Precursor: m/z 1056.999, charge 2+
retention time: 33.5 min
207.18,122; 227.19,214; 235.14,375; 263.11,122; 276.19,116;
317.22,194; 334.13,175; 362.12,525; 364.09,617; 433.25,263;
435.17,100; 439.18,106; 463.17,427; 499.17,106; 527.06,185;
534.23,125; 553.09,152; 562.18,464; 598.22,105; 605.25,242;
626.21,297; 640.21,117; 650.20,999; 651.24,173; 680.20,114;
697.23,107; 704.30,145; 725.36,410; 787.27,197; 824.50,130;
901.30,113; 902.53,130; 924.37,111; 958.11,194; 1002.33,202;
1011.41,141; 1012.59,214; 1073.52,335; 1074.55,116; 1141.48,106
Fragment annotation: y(2) +EK at 276.19; y(3) +Y at 439.18; y(4) +N at 553.09; y(5) +P at 650.20; y(6) +H at 787.27; y(7) +N at 901.30; y(8) +T at 1002.33; y(9) +A at 1073.52; y(16)^2 at 958.11; b(3) +VVY at 362.12; b(4) +A at 433.25; b(5) +E at 562.18; b(6) +Y at 725.36; b(7) +V at 824.50; a(3) at 334.13; a(5) at 534.23; a(6) at 697.23; y(5) 13C at 651.24; y(9) 13C at 1074.55
Peptide call: VVYAEYVSEATNHPNYEK [99%]
Modifications: none
Monoisotopic mass: 2111.9800 Da
Matched intensity: 54%
Bonds covered: 14 of 17
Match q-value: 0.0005
Source protein: Thiol peroxidase (tpx, P80864)
Location: 140-157
Protein's organism: Bacillus subtilis
Precursor neutral mass: 2111.983 Da
Residues the ladder does not order: S8-E9, E17-K18

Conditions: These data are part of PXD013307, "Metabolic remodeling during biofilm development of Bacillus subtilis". The sample analysed here came from Bacillus subtilis subsp. subtilis NCIB 3610 = ATCC 6051 = DSM 10. The sample: strain: NCIB 3610; material: pellicle biofilm cells; time: 32 h. Peptides were generated by digestion with trypsin. Fragmentation: HCD. Fragments were measured at unit resolution, so match them within 0.5 m/z.